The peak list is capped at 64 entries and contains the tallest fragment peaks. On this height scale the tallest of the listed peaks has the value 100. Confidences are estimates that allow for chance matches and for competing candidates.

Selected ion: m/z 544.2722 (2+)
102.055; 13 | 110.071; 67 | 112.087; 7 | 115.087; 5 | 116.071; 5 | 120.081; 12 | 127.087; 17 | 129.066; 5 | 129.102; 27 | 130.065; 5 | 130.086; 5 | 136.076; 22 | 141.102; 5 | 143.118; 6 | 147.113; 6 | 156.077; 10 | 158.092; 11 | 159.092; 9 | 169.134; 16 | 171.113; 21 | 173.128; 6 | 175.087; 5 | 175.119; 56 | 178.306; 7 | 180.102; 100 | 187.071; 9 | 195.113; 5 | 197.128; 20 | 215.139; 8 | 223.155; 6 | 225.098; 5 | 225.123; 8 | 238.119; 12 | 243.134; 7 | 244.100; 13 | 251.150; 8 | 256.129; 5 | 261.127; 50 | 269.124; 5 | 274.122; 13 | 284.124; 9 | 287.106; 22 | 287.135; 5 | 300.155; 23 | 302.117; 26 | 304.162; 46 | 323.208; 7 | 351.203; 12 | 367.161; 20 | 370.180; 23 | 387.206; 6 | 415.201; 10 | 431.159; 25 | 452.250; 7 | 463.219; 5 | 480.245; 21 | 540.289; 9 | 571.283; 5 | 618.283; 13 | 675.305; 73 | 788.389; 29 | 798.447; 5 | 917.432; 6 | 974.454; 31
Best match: IGEIGGGAEER (secure)
PTMs: none
Chemical formula: C44H74N14O18
Monoisotopic mass: 1086.5306 Da
Bond coverage: 7 of 10
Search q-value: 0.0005
Source protein: CoA-binding domain-containing protein (O3P69_001919, A0AAW0V0A2)
Protein positions: 235-245
Protein's organism: Scylla paramamosain
Observed mass: 1086.530 Da
Termini: one end was not made by the enzyme
Order taken from the database: G6-E9
Peaks accounted for: E immonium = 102.06, R-NH3 immonium = 112.09, a2 = 143.12, y1-NH3 = 158.09, b2 = 171.11, y1 = 175.12, y2-NH3 = 287.14, b3 = 300.16, y2 = 304.16, b5-H2O = 452.25, y6 = 618.28, y7 = 675.31, y8 = 788.39, y9 = 917.43, y10 = 974.45

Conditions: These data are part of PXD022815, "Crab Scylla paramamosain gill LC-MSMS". Origin (species): Scylla paramamosain. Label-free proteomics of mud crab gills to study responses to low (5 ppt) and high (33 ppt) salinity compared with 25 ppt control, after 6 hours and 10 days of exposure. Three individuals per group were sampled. Proteins were proteolysed with trypsin. Which instrument and fragmentation? Orbitrap Fusion Lumos and HCD.